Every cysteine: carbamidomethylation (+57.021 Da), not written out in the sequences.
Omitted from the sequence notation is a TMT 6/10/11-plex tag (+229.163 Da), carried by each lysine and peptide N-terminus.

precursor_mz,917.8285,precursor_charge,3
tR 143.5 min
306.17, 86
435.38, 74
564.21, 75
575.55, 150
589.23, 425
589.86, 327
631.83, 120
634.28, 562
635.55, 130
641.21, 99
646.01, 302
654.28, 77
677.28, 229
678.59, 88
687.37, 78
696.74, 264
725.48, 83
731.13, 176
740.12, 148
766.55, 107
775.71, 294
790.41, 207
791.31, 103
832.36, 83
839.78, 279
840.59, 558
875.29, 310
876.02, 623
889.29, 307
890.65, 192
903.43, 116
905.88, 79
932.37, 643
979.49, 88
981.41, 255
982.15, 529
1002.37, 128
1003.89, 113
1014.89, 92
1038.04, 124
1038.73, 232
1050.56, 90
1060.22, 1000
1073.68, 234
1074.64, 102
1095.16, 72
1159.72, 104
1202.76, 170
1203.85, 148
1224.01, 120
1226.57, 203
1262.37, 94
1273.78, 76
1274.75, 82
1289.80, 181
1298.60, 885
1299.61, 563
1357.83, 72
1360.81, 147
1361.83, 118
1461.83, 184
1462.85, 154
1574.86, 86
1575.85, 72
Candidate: ASMDKGEITSAEALVLLEEMR
Estimated probability: 0.99
Cleavages seen: 15 of 20
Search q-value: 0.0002
Neutral mass: 2750.464 Da
Order not fixed by the main ion series: S2-D4, K5-E7, M20-R21
Matched peaks:
- y(2), 306.17
- y(3), 435.38
- y(4), 564.21
- y(5), 677.28
- y(6), 790.41
- y(7), 889.29
- y(8), 1002.37
- y(9), 1073.68
- y(10), 1202.76
- y(12), 1360.81
- y(13), 1461.83
- y(14), 1574.86
- y(20)^2+, 1226.57
- b(4), 634.28
- b(7)^2+, 589.23
- b(8)^2+, 646.01
- b(9)^2+, 696.74
- b(10)^2+, 740.12
- b(11)^2+, 775.71
- b(12)^2+, 839.78
- b(13)^2+, 875.29
- b(14)^2+, 932.37
- b(15)^2+, 981.41
- b(16)^2+, 1038.04
- b(19)^2+, 1224.01
- y(17)-18^2+, 1050.56
- b(9)-18^2+, 687.37
- b(11)-18^2+, 766.55
- b(10)-18^2+ or y(13)^2+, 731.13
- y(6) M+1, 791.31
- y(9) M+1, 1074.64
- y(10) M+1, 1203.85
- y(12) M+1, 1361.83
- y(13) M+1, 1462.85
- y(14) M+1, 1575.85

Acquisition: Organism: Paratrimastix pyriformis. Sample conditions: material: cells; tmt channels: differential centrifugation subcellular fractions (LOPIT). Proteins were cut into peptides with trypsin. Which instrument and fragmentation? Orbitrap Fusion and CID. Expect fragment mass errors of up to 0.5 m/z.